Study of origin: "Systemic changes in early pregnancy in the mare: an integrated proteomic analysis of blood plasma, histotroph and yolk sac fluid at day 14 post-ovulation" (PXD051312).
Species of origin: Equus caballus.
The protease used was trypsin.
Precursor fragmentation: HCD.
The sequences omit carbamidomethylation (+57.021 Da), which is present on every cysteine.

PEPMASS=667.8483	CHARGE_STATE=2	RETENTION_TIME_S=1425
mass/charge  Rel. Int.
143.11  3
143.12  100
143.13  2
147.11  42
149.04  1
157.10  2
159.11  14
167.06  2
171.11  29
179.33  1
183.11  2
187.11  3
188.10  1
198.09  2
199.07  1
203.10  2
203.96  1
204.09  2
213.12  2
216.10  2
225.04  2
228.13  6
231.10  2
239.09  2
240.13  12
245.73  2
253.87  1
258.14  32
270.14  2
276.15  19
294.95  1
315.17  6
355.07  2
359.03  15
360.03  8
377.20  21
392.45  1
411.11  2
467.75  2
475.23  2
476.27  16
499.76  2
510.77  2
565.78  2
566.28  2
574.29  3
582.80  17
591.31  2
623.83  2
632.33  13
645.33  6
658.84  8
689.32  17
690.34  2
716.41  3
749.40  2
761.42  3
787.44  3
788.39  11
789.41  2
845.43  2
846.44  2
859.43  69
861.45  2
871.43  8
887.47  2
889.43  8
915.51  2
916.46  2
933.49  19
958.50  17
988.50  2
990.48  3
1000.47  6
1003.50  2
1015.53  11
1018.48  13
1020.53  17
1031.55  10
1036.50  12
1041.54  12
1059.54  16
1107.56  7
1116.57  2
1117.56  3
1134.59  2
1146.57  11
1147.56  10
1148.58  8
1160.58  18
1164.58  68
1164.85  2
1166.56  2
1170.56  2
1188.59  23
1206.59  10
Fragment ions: 143.12 a2+; 147.11 y1+; 157.10 internal-VG; 171.11 b2+; 203.10 internal-TE-CO; 228.13 b3+; 231.10 internal-TE; 258.14 y2-H2O+; 276.15 y2+; 315.17 b4+; 377.20 y3+; 476.27 y4+; 510.77 y9++; 582.80 y11++; 632.33 y12++; 645.33 b7+; 658.84 p-H2O++; 859.43 b9+; 916.46 y8-NH3+; 933.49 y8+; 958.50 b10+; 1003.50 y9-NH3+; 1020.53 y9+; 1031.55 a11+; 1041.54 b11-H2O+; 1059.54 b11+; 1107.56 y10+; 1146.57 y11-H2O+; 1147.56 y11-NH3+; 1160.58 a12+; 1164.58 y11+; 1188.59 b12+
Leading candidate: AVGSSSRVDVTEK
P(correct): 0.99
Molecular formula: C54H95N17O22
Theoretical neutral mass: 1333.6838 Da
Share of listed intensity explained: 71%
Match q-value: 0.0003
From protein: protein-glutamine gamma-glutamyltransferase (TGM3, F6YMM5)
Protein positions: 428-440